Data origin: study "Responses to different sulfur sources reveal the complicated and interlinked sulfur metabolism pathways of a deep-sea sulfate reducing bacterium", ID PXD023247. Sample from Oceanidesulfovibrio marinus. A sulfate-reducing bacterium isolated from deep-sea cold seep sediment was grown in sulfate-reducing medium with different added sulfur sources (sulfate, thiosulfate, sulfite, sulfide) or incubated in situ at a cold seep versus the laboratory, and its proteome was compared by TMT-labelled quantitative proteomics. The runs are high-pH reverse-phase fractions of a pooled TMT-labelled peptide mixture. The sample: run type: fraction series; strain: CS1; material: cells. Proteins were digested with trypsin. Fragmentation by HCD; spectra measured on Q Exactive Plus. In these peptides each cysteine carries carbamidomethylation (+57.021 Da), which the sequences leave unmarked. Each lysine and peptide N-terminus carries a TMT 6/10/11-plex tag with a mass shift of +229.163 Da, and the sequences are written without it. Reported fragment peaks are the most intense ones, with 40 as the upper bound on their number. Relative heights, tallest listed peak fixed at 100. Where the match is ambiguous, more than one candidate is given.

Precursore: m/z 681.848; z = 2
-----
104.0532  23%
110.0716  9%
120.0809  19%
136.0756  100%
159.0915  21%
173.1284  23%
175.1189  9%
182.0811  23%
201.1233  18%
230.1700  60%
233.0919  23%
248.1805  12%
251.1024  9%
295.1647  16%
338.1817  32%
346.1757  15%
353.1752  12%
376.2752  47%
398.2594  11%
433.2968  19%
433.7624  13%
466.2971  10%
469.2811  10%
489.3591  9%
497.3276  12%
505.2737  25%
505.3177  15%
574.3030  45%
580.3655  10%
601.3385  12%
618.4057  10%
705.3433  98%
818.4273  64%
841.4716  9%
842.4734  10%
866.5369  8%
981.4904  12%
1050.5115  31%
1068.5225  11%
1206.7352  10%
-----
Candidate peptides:
1. SQEMIYSLY (99%)
Calculated monoisotopic mass: 1361.6740 Da
Bonds covered: 6 of 8
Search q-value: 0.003
Protein: MBL fold metallo-hydrolase (DQK91_08175, A0A6P1ZHB3)
Location: 263-271
Species: Oceanidesulfovibrio marinus
Observed mass: 1361.681 Da
Specificity: one end was not made by the enzyme
Stretches of unproven order: S1-E3
Peak identities:
immonium M	104.0532
immonium Y	136.0756
int. SL-CO	173.1284
y1	182.0811
int. SL	201.1233
tag ion	230.1700
int. YS-H2O	233.0919
int. YS	251.1024
y2	295.1647
b3	574.3030
b4	705.3433
b5	818.4273
b6	981.4904
b7-H2O	1050.5115
b7	1068.5225